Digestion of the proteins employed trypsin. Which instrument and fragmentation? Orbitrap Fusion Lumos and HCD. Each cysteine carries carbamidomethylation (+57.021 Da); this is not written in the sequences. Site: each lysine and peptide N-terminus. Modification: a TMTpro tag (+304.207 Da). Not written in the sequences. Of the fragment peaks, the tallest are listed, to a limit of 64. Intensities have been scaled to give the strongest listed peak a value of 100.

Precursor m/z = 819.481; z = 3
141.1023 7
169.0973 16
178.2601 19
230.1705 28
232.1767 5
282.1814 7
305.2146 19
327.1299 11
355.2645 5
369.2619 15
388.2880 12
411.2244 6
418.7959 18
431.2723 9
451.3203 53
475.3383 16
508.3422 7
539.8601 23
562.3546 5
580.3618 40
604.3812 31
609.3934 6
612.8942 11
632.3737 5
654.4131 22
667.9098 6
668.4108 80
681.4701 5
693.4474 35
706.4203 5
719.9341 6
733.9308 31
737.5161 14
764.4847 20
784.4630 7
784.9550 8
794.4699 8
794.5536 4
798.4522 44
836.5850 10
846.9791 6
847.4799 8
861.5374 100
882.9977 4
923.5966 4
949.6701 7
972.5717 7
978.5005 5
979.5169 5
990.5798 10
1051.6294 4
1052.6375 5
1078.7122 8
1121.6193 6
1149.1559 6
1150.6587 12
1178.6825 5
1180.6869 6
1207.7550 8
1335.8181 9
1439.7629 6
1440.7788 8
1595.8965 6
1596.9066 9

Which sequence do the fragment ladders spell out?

Converting the precursor at m/z 819.481 (3+) to neutral mass gives 2455.421 Da.

y ladder from the C-terminus, baseline water + proton = 19.018:
y1 451.3203: +432.3025 = K(+304.21)
y2 580.3618: +129.0415 = E
y3 693.4474: +113.0856 = L/I
y4 764.4847: +71.0373 = A
y5 861.5374: +97.0527 = P
y6 990.5798: +129.0424 = E
y7 1121.6193: +131.0395 = M
Subtracting the last y ion from MH+: 1334.81 = unidentified residues

b series, read from the N-terminus, beginning at a proton (1.007):
b1 737.5161: +736.5088 = K(+304.21) with the terminal +304.21
b2 836.5850: +99.0689 = V
b3 949.6701: +113.0851 = L/I
b4 1078.7122: +129.0421 = E
b5 1207.7550: +129.0428 = E
b6 1335.8181: +128.0631 = Q
b8 1595.8965: +260.0784 = a gap consistent with E + M

The match is the peptide KVIEEQMEPALEK. Its calculated mass is 2455.418 Da. These steps cannot tell L from I.

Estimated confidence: high
Peak annotations:
451.3203	y1
580.3618	y2
693.4474	y3
764.4847	y4
861.5374	y5
431.2723	y5++
990.5798	y6
1121.6193	y7
737.5161	b1
369.2619	b1++
836.5850	b2
418.7959	b2++
949.6701	b3
475.3383	b3++
1078.7122	b4
539.8601	b4++
1207.7550	b5
604.3812	b5++
1335.8181	b6
668.4108	b6++
733.9308	b7++
1595.8965	b8
798.4522	b8++
846.9791	b9++
562.3546	y2-H2O
972.5717	y6-H2O
141.1023	internal PA-CO
169.0973	internal PA
282.1814	internal PAL
411.2244	internal EPAL
305.2146	tag ion
847.4799	b9++ isotope
1596.9066	b8 isotope